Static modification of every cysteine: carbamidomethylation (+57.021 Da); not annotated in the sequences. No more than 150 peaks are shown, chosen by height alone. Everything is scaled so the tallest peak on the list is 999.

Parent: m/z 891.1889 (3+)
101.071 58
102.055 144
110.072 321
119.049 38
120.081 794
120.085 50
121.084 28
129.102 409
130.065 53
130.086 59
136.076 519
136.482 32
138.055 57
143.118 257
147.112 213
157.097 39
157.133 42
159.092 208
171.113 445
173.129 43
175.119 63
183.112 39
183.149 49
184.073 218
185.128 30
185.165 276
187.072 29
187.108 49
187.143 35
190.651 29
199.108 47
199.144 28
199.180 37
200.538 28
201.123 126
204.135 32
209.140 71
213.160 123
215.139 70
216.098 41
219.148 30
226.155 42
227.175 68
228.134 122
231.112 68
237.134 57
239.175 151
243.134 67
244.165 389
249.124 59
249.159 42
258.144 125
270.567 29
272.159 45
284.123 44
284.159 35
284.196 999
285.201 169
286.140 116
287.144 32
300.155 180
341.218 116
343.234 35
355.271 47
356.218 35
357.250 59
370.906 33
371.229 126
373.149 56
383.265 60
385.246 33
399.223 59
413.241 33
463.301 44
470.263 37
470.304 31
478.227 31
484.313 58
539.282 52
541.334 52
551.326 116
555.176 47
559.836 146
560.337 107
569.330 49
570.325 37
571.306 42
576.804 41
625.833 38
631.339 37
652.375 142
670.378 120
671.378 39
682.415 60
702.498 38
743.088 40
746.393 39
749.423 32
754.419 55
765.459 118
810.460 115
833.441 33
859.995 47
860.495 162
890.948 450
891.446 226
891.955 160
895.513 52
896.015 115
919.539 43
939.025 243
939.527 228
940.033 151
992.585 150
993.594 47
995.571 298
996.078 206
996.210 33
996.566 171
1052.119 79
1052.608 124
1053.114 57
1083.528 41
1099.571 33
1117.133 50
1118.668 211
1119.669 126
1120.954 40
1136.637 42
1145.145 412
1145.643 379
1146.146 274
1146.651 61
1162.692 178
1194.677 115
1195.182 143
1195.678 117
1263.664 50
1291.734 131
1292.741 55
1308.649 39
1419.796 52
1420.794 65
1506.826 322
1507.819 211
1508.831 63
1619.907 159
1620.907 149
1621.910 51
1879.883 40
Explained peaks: 204.135 is y2, 551.326 is y5, 652.375 is y6, 765.459 is y7, 992.585 is y9, 1162.692 is y11, 1291.734 is y12, 1419.796 is y13, 1506.826 is y14, 1619.907 is y15, 810.460 is y15^2, 859.995 is y16^2, 895.513 is y17^2, 939.025 is y18^2, 995.571 is y19^2, 1052.119 is y20^2, 1145.145 is y22^2, 1194.677 is y23^2, 171.113 is b2, 284.196 is b3, 383.265 is b4, 569.330 is b6, 682.415 is b7, 187.108 is y2-17, 284.159 is y3-17, 1136.637 is y22-17^2, 143.118 is a2, 355.271 is a4, 541.334 is a6, 258.144 is internal SAV, 272.159 is internal LSA, 286.140 is internal VGE, 300.155 is internal GEI, 341.218 is internal INI, 356.218 is internal EIL, 371.229 is internal LSAV, 385.246 is internal ILSA, 399.223 is internal LVGE, 413.241 is internal GEIL, 101.071 is immonium Q, 102.055 is immonium E, 110.072 is immonium H, 285.201 is b3 M+1, 287.144 is internal VGE M+1, 939.527 is y18^2 M+1, 940.033 is y18^2 M+2, 993.594 is y9 M+1, 996.078 is y19^2 M+1, 1145.643 is y22^2 M+1, 1146.146 is y22^2 M+2, 1146.651 is y22^2 M+3, 1195.182 is y23^2 M+1, 1195.678 is y23^2 M+2, 1292.741 is y12 M+1, 1420.794 is y13 M+1, 1507.819 is y14 M+1, 1508.831 is y14 M+2, 1620.907 is y15 M+1, 1621.910 is y15 M+2
Putative peptide: GLLVGEILSAVLSQEGINILTHLPKG
Probability correct: 99%
Molecular formula: C121H207N31O36
Calculated monoisotopic mass: 2670.5320 Da
Explained intensity: 50%
Neutral mass: 2670.545 Da
Stretches of unproven order: G1-L2, G5-E6, G16-I17, N18-I19, H22-P24, K25-G26

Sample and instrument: Origin (species): Homo sapiens. Recorded for this sample: material: blood plasma; clinical group: obesity; extract: undepleted plasma digest. For these spectra the fragmentation method was HCD.